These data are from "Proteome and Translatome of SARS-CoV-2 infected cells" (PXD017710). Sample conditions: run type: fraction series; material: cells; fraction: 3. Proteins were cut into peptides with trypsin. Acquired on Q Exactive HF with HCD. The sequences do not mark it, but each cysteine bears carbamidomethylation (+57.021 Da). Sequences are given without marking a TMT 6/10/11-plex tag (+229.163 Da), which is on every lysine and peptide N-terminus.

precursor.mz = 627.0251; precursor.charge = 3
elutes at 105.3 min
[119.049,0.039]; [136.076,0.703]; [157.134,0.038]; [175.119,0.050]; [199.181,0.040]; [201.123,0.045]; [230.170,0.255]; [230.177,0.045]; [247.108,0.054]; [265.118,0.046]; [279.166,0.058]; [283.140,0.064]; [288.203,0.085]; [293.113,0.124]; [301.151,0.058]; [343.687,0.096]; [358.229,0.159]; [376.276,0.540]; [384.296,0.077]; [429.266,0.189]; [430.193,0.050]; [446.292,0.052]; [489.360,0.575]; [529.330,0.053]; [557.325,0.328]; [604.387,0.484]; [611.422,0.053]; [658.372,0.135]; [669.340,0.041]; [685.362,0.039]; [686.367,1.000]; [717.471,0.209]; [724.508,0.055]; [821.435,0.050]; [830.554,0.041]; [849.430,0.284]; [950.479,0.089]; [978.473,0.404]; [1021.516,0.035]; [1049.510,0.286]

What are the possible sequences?
QAQEYEALLN(deam)IK - 99%

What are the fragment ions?
376.276 -> y1, 489.360 -> y2, 604.387 -> y3, 717.471 -> y4, 830.554 -> y5, 358.229 -> b1, 429.266 -> b2, 557.325 -> b3, 686.367 -> b4, 849.430 -> b5, 978.473 -> b6, 1049.510 -> b7, 669.340 -> b4-NH3, 529.330 -> a3, 658.372 -> a4, 821.435 -> a5, 950.479 -> a6, 1021.516 -> a7, 265.118 -> internal-EY-CO, 293.113 -> internal-EY, 136.076 -> immonium Y, 230.170 -> whole tag

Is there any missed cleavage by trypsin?
None present.

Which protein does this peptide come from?
Keratin, type I cytoskeletal 18 (KRT18, P05783), residues 359 to 370.

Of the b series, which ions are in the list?
b1, b2, b3, b4, b5, b6 and b7.